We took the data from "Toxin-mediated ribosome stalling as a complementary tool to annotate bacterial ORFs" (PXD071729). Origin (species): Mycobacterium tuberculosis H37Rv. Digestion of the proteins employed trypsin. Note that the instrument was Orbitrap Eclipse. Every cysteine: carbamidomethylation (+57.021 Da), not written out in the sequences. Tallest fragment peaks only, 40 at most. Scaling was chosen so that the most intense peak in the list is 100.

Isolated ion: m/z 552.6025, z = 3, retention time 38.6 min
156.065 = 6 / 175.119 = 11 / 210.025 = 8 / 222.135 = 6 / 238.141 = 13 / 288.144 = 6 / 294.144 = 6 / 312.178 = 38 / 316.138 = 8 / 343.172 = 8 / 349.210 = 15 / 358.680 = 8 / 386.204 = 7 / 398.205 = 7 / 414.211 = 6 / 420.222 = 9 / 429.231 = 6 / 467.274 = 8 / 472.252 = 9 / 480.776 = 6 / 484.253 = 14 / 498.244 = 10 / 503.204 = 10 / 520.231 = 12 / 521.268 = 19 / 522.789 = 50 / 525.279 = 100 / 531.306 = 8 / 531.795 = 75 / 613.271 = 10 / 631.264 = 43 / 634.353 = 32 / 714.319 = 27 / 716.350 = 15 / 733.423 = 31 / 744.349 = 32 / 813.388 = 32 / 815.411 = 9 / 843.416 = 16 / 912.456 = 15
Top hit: RADCQIVVTDADHR, very strong
Modifications: only the fixed ones; Formula: C66H110N24O24S; Calculated monoisotopic mass: 1654.7846 Da; Error: +0.7 ppm; Share of listed intensity explained: 37%; Bonds covered: 10 of 13; Taxon: Mycobacterium tuberculosis; Neutral mass: 1654.786 Da; Order taken from the database: R1-D3, A11-D12
Peak annotations: 175.119 y1+; 312.178 y2+; 498.244 y4+; 613.271 y5+; 714.319 y6+; 813.388 y7+; 912.456 y8+; 343.172 b3+; 503.204 b4+; 631.264 b5+; 316.138 b5++; 744.349 b6+; 843.416 b7+; 716.350 a6+